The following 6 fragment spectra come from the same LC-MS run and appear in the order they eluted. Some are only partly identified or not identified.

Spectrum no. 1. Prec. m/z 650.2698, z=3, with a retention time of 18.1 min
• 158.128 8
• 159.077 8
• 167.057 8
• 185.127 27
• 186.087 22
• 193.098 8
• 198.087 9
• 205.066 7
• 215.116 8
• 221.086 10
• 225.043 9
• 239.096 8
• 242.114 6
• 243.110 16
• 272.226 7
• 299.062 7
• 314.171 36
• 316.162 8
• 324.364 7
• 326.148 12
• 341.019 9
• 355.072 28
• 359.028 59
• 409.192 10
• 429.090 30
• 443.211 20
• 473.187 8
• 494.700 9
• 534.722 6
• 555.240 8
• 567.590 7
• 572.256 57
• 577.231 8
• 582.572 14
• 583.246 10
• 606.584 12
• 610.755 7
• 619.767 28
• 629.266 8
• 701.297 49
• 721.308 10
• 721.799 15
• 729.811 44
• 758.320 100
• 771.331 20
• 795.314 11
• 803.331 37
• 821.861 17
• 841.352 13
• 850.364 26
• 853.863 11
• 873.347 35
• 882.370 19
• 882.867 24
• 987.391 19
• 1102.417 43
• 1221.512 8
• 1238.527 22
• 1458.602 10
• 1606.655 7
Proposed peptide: GGAGTM(+15.99)GYK(+8.01)DNDGEEEER(+10.01) (confidence 0.99)
Fragment matches:
• 158.128 8 "none"
• 159.077 8 "GT internal"
• 167.057 8 "none"
• 185.127 27 "y1"
• 186.087 22 "b3"
• 193.098 8 "none"
• 198.087 9 "none"
• 205.066 7 "M(+15.99)G internal"
• 215.116 8 "a4"
• 221.086 10 "none"
• 225.043 9 "none"
• 239.096 8 "none"
• 242.114 6 "none"
• 243.110 16 "b4"
• 272.226 7 "none"
• 299.062 7 "none"
• 314.171 36 "y2"
• 316.162 8 "none"
• 324.364 7 "none"
• 326.148 12 "b5-H2O"
• 341.019 9 "none"
• 355.072 28 "none"
• 359.028 59 "none"
• 409.192 10 "none"
• 429.090 30 "none"
• 443.211 20 "y3"
• 473.187 8 "b6-H2O"
• 494.700 9 "none"
• 534.722 6 "none"
• 555.240 8 "none"
• 567.590 7 "none"
• 572.256 57 "y4"
• 577.231 8 "none"
• 582.572 14 "none"
• 583.246 10 "none"
• 606.584 12 "none"
• 610.755 7 "y10-H2O(2+)"
• 619.767 28 "y10(2+)"
• 629.266 8 "none"
• 701.297 49 "y5"
• 721.308 10 "none"
• 721.799 15 "none"
• 729.811 44 "y12(2+)"
• 758.320 100 "y6"
• 771.331 20 "y13-CH4SO(2+)"
• 795.314 11 "none"
• 803.331 37 "y13(2+)"
• 821.861 17 "none"
• 841.352 13 "none"
• 850.364 26 "y15-CH4SO(2+)"
• 853.863 11 "none"
• 873.347 35 "y7"
• 882.370 19 "y15(2+)"
• 882.867 24 "y15(2+) M+1"
• 987.391 19 "y8"
• 1102.417 43 "y9"
• 1221.512 8 "y10-NH3"
• 1238.527 22 "y10"
• 1458.602 10 "y12"
• 1606.655 7 "none"

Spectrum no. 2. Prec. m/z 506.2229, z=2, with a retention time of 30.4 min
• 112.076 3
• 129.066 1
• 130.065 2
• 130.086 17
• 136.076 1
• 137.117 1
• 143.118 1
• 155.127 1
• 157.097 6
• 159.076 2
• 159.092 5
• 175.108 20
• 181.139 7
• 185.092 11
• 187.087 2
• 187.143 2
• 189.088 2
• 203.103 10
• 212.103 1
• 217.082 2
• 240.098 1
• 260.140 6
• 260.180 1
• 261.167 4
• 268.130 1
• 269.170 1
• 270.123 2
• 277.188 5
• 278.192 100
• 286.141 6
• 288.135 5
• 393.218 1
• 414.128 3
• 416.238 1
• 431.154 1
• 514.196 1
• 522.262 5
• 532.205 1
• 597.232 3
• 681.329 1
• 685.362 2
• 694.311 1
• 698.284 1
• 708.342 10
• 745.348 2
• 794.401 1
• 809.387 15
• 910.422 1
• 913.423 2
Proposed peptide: TTDMM(+15.99)FGGK(+8.01) (confidence 0.45) / TTDM(+15.99)MFGGK(+8.01) (confidence 0.30)
Localization is not certain.
Fragment matches (top candidate):
• 112.076 3 "none"
• 129.066 1 "none"
• 130.065 2 "none"
• 130.086 17 "none"
• 136.076 1 "none"
• 137.117 1 "y1-H2O"
• 143.118 1 "none"
• 155.127 1 "y1"
• 157.097 6 "none"
• 159.076 2 "none"
• 159.092 5 "none"
• 175.108 20 "a2"
• 181.139 7 "none"
• 185.092 11 "b2-H2O"
• 187.087 2 "none"
• 187.143 2 "none"
• 189.088 2 "none"
• 203.103 10 "b2"
• 212.103 1 "none"
• 217.082 2 "none"
• 240.098 1 "none"
• 260.140 6 "none"
• 260.180 1 "none"
• 261.167 4 "none"
• 268.130 1 "none"
• 269.170 1 "y3"
• 270.123 2 "none"
• 277.188 5 "none"
• 278.192 100 "none"
• 286.141 6 "none"
• 288.135 5 "none"
• 393.218 1 "none"
• 414.128 3 "none"
• 416.238 1 "y4"
• 431.154 1 "none"
• 514.196 1 "none"
• 522.262 5 "none"
• 532.205 1 "b5-CH4SO"
• 597.232 3 "none"
• 681.329 1 "none"
• 685.362 2 "none"
• 694.311 1 "y6"
• 698.284 1 "none"
• 708.342 10 "none"
• 745.348 2 "y7-CH4SO"
• 794.401 1 "none"
• 809.387 15 "none"
• 910.422 1 "none"
• 913.423 2 "none"

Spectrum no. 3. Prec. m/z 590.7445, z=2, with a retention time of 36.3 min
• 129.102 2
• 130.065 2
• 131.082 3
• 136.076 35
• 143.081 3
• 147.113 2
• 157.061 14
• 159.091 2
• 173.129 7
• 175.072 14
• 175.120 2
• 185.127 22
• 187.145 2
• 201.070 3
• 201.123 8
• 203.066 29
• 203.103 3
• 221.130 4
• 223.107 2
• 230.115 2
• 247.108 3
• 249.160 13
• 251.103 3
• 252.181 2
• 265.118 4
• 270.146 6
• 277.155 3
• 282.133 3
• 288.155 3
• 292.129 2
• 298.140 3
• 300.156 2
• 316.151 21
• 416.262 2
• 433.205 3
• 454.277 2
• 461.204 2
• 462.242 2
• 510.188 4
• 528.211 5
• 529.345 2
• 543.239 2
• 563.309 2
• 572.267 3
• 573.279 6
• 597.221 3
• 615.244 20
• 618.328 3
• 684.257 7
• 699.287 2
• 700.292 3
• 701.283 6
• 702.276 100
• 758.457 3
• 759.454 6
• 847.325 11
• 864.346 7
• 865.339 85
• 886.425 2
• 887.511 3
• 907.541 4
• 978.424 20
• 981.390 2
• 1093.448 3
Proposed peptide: SDLYSSC[+125.0477]DR[+10.0083] (confidence 0.90)
Fragment matches:
• 129.102 2 "none"
• 130.065 2 "none"
• 131.082 3 "none"
• 136.076 35 "imm Y"
• 143.081 3 "none"
• 147.113 2 "none"
• 157.061 14 "none"
• 159.091 2 "none"
• 173.129 7 "none"
• 175.072 14 "a2"
• 175.120 2 "none"
• 185.127 22 "y1"
• 187.145 2 "none"
• 201.070 3 "none"
• 201.123 8 "none"
• 203.066 29 "b2"
• 203.103 3 "none"
• 221.130 4 "none"
• 223.107 2 "YS-CO internal"
• 230.115 2 "none"
• 247.108 3 "none"
• 249.160 13 "LY-CO internal"
• 251.103 3 "YS internal"
• 252.181 2 "none"
• 265.118 4 "none"
• 270.146 6 "none"
• 277.155 3 "LY internal"
• 282.133 3 "none"
• 288.155 3 "a3"
• 292.129 2 "none"
• 298.140 3 "b3-H2O"
• 300.156 2 "y2"
• 316.151 21 "b3"
• 416.262 2 "none"
• 433.205 3 "none"
• 454.277 2 "none"
• 461.204 2 "b4-H2O"
• 462.242 2 "none"
• 510.188 4 "none"
• 528.211 5 "y3"
• 529.345 2 "none"
• 543.239 2 "none"
• 563.309 2 "none"
• 572.267 3 "none"
• 573.279 6 "none"
• 597.221 3 "none"
• 615.244 20 "y4"
• 618.328 3 "none"
• 684.257 7 "none"
• 699.287 2 "none"
• 700.292 3 "none"
• 701.283 6 "none"
• 702.276 100 "y5"
• 758.457 3 "none"
• 759.454 6 "none"
• 847.325 11 "y6-H2O"
• 864.346 7 "none"
• 865.339 85 "y6"
• 886.425 2 "none"
• 887.511 3 "none"
• 907.541 4 "none"
• 978.424 20 "y7"
• 981.390 2 "none"
• 1093.448 3 "y8"

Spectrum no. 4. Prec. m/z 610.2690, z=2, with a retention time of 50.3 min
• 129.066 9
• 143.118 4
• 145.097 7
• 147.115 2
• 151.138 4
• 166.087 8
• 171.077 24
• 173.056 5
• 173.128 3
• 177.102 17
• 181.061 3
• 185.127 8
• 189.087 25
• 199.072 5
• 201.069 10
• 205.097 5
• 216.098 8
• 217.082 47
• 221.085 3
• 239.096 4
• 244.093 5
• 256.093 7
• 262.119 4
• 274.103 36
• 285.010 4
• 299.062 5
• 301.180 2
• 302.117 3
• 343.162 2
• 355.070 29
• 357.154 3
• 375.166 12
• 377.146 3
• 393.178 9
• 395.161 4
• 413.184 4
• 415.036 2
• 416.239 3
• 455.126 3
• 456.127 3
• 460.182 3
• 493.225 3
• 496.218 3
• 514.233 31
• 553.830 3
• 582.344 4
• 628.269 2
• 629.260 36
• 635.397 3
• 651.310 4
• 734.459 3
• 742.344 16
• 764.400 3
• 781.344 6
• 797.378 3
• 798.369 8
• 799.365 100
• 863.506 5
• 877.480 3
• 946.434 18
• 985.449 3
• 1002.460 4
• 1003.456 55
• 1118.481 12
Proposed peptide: TDGFGIDTC[+125.0477]R[+10.0083] (confidence 0.90)
Fragment matches:
• 129.066 9 "none"
• 143.118 4 "none"
• 145.097 7 "none"
• 147.115 2 "none"
• 151.138 4 "none"
• 166.087 8 "none"
• 171.077 24 "none"
• 173.056 5 "DG internal"
• 173.128 3 "none"
• 177.102 17 "GF-CO internal"
• 181.061 3 "none"
• 185.127 8 "y1"
• 189.087 25 "a2"
• 199.072 5 "b2-H2O"
• 201.069 10 "none"
• 205.097 5 "GF internal"
• 216.098 8 "none"
• 217.082 47 "b2"
• 221.085 3 "none"
• 239.096 4 "none"
• 244.093 5 "none"
• 256.093 7 "b3-H2O"
• 262.119 4 "GFG internal"
• 274.103 36 "b3"
• 285.010 4 "none"
• 299.062 5 "none"
• 301.180 2 "none"
• 302.117 3 "none"
• 343.162 2 "none"
• 355.070 29 "none"
• 357.154 3 "none"
• 375.166 12 "none"
• 377.146 3 "DGFG internal"
• 393.178 9 "none"
• 395.161 4 "none"
• 413.184 4 "y2"
• 415.036 2 "none"
• 416.239 3 "none"
• 455.126 3 "none"
• 456.127 3 "none"
• 460.182 3 "b5-H2O"
• 493.225 3 "y8-H2O(2+)"
• 496.218 3 "y3-H2O"
• 514.233 31 "y3"
• 553.830 3 "none"
• 582.344 4 "none"
• 628.269 2 "none"
• 629.260 36 "y4"
• 635.397 3 "none"
• 651.310 4 "none"
• 734.459 3 "none"
• 742.344 16 "y5"
• 764.400 3 "none"
• 781.344 6 "none"
• 797.378 3 "none"
• 798.369 8 "none"
• 799.365 100 "y6"
• 863.506 5 "none"
• 877.480 3 "none"
• 946.434 18 "y7"
• 985.449 3 "y8-H2O"
• 1002.460 4 "none"
• 1003.456 55 "y8"
• 1118.481 12 "y9"

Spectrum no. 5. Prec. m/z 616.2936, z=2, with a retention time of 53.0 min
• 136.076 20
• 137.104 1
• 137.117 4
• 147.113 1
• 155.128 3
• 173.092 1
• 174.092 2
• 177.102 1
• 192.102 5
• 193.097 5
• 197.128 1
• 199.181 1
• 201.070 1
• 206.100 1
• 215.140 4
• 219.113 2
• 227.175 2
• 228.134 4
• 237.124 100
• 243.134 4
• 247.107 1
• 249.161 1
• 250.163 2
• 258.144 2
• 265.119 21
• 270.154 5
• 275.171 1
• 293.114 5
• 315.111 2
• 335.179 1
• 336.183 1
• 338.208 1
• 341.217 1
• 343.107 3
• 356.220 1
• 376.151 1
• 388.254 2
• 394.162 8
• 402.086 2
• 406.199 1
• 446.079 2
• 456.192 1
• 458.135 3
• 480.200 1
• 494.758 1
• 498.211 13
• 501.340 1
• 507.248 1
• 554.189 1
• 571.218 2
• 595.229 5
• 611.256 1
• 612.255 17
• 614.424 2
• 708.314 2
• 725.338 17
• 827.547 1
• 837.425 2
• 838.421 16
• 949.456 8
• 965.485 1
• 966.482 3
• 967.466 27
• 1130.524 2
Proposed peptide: TYELLNC[+125.0477]DK[+8.0142] (confidence 0.90)
Fragment matches:
• 136.076 20 "imm Y"
• 137.104 1 "none"
• 137.117 4 "y1-H2O"
• 147.113 1 "none"
• 155.128 3 "y1"
• 173.092 1 "none"
• 174.092 2 "none"
• 177.102 1 "none"
• 192.102 5 "none"
• 193.097 5 "none"
• 197.128 1 "none"
• 199.181 1 "LL-CO internal"
• 201.070 1 "none"
• 206.100 1 "none"
• 215.140 4 "EL-CO internal"
• 219.113 2 "none"
• 227.175 2 "LL internal"
• 228.134 4 "LN internal"
• 237.124 100 "a2"
• 243.134 4 "EL internal"
• 247.107 1 "b2-H2O"
• 249.161 1 "none"
• 250.163 2 "none"
• 258.144 2 "none"
• 265.119 21 "b2"
• 270.154 5 "y2"
• 275.171 1 "none"
• 293.114 5 "YE internal"
• 315.111 2 "NC[+125.0477]-CO internal"
• 335.179 1 "none"
• 336.183 1 "none"
• 338.208 1 "ELL-H2O internal"
• 341.217 1 "LLN internal"
• 343.107 3 "NC[+125.0477] internal"
• 356.220 1 "ELL internal"
• 376.151 1 "b3-H2O"
• 388.254 2 "none"
• 394.162 8 "b3"
• 402.086 2 "none"
• 406.199 1 "YEL internal"
• 446.079 2 "none"
• 456.192 1 "LNC[+125.0477] internal"
• 458.135 3 "NC[+125.0477]D internal"
• 480.200 1 "y3-H2O"
• 494.758 1 "none"
• 498.211 13 "y3"
• 501.340 1 "none"
• 507.248 1 "b4"
• 554.189 1 "none"
• 571.218 2 "LNC[+125.0477]D internal"
• 595.229 5 "y4-NH3"
• 611.256 1 "none"
• 612.255 17 "y4"
• 614.424 2 "none"
• 708.314 2 "y5-NH3"
• 725.338 17 "y5"
• 827.547 1 "none"
• 837.425 2 "none"
• 838.421 16 "y6"
• 949.456 8 "y7-H2O"
• 965.485 1 "none"
• 966.482 3 "none"
• 967.466 27 "y7"
• 1130.524 2 "y8"

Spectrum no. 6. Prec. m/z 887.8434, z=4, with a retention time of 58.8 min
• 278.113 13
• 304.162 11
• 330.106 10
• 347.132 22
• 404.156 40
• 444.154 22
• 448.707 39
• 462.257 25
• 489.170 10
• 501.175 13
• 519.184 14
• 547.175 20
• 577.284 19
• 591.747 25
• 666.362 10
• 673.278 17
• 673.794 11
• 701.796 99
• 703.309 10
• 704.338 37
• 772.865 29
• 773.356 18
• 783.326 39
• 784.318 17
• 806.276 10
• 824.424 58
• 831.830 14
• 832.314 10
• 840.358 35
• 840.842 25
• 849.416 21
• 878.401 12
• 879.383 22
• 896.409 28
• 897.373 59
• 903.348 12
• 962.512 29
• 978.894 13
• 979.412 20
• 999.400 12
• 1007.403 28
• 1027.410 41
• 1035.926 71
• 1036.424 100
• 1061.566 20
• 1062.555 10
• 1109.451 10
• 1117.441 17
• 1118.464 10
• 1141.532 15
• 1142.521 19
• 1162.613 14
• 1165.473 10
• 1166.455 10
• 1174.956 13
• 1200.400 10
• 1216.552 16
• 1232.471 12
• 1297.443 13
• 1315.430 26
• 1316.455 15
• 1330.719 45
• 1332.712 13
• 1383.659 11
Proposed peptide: GGD(-18.01)GYDGGYGGFDDYGGYNNYGYGNDGFDDRMR (confidence 0.40) / GGDGYD(-18.01)GGYGGFDDYGGYNNYGYGNDGFDDRMR (confidence 0.40)
Localization is not certain.
Fragment matches (top candidate):
• 278.113 13 "YN internal"
• 304.162 11 "none"
• 330.106 10 "none"
• 347.132 22 "none"
• 404.156 40 "none"
• 444.154 22 "none"
• 448.707 39 "y7(2+)"
• 462.257 25 "y3"
• 489.170 10 "none"
• 501.175 13 "none"
• 519.184 14 "none"
• 547.175 20 "b6"
• 577.284 19 "y4"
• 591.747 25 "y10(2+)"
• 666.362 10 "none"
• 673.278 17 "y11(2+)"
• 673.794 11 "none"
• 701.796 99 "y12(2+)"
• 703.309 10 "none"
• 704.338 37 "none"
• 772.865 29 "none"
• 773.356 18 "none"
• 783.326 39 "y13(2+)"
• 784.318 17 "none"
• 806.276 10 "b9-H2O"
• 824.424 58 "none"
• 831.830 14 "y14-NH3(2+)"
• 832.314 10 "none"
• 840.358 35 "y14(2+)"
• 840.842 25 "none"
• 849.416 21 "none"
• 878.401 12 "y7-H2O"
• 879.383 22 "y7-NH3"
• 896.409 28 "y7"
• 897.373 59 "y15(2+)"
• 903.348 12 "none"
• 962.512 29 "none"
• 978.894 13 "y16(2+)"
• 979.412 20 "none"
• 999.400 12 "none"
• 1007.403 28 "y17(2+)"
• 1027.410 41 "y18-NH3(2+)"
• 1035.926 71 "y18(2+)"
• 1036.424 100 "y18(2+) M+1"
• 1061.566 20 "none"
• 1062.555 10 "none"
• 1109.451 10 "none"
• 1117.441 17 "y19(2+)"
• 1118.464 10 "none"
• 1141.532 15 "none"
• 1142.521 19 "none"
• 1162.613 14 "none"
• 1165.473 10 "y10-NH3"
• 1166.455 10 "y20-NH3(2+)"
• 1174.956 13 "y20(2+)"
• 1200.400 10 "b13"
• 1216.552 16 "none"
• 1232.471 12 "y21(2+)"
• 1297.443 13 "b14-H2O"
• 1315.430 26 "b14"
• 1316.455 15 "none"
• 1330.719 45 "none"
• 1332.712 13 "none"
• 1383.659 11 "none"

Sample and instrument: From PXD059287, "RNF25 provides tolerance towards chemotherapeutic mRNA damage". Sample organism: Homo sapiens. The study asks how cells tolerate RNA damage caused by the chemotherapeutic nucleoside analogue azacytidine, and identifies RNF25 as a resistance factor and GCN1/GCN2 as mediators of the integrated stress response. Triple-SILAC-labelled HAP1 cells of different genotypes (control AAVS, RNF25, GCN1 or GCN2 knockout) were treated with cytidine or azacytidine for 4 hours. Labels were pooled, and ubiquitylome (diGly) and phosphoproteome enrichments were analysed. Experimental condition: strain: HAP1; material: cells; dose: 5 µM; time: 4 hours; extract: diGly (ubiquitin remnant) peptide enrichment. The proteins underwent trypsin digestion. Instrument: Q Exactive Plus (fragmentation by HCD).